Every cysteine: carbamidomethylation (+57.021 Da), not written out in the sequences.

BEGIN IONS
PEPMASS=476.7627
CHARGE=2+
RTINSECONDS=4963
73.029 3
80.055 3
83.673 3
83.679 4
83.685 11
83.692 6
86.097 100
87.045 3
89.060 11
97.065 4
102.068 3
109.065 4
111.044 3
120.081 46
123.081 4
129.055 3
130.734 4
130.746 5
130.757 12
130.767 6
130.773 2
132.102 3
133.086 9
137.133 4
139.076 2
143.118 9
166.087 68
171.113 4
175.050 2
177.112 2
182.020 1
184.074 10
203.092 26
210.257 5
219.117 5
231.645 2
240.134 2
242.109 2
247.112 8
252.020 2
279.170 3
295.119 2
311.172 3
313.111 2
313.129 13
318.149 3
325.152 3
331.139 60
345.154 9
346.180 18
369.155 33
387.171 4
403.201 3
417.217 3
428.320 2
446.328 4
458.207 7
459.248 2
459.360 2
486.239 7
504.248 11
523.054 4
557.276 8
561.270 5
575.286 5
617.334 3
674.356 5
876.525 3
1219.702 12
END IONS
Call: M(ox)VVSAIGIF [0.75] or ASVM(ox)VLGLF [0.25]
Marked peaks (top candidate):
ion	m/z
imm L/I	86.097
y1	166.087
imm F	120.081
b3	346.180
b5	504.248
internal-IG-CO	143.118
b2	247.112
b5-H2O	486.239
a2	219.117
b7	674.356
internal-IG	171.113
y2	279.170
b6	617.334

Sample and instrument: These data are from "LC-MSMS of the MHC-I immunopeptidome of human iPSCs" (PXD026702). Sample organism: Homo sapiens. The peptides went into the measurement without being digested by a protease. MS/MS acquired on Q Exactive HF.